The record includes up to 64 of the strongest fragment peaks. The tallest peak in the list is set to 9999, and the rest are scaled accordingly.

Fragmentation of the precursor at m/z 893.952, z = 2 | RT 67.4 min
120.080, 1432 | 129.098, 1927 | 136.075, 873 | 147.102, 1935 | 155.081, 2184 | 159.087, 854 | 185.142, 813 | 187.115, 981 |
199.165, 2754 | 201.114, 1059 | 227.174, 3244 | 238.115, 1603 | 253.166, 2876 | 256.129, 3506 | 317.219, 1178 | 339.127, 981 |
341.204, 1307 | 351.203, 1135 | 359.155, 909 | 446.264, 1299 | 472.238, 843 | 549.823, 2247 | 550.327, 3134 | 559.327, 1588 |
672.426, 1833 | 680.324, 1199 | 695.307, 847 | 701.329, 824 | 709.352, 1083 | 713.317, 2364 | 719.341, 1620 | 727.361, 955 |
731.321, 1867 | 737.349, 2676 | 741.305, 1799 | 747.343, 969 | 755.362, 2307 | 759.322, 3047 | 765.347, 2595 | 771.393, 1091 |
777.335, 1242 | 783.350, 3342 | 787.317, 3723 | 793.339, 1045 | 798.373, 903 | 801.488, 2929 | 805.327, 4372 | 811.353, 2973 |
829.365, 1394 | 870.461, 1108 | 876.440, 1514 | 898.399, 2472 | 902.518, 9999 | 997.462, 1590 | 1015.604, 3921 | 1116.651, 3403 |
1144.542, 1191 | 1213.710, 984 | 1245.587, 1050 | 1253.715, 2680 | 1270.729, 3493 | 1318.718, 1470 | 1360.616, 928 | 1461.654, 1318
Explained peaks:
120.080: F immonium
227.174: b2
680.324: y6
731.321: y13++
811.353: y7
898.399: y8
997.462: y9
1144.542: y10
1245.587: y11
1360.616: y12
1461.654: y13
Possible peptides:
#1 ILVTDTFVSMGEEFAK (99%)
Modified residues: none; Calculated mass: 1785.8859 Da; Bond coverage: 9 of 15

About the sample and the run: Digestion protease: trypsin.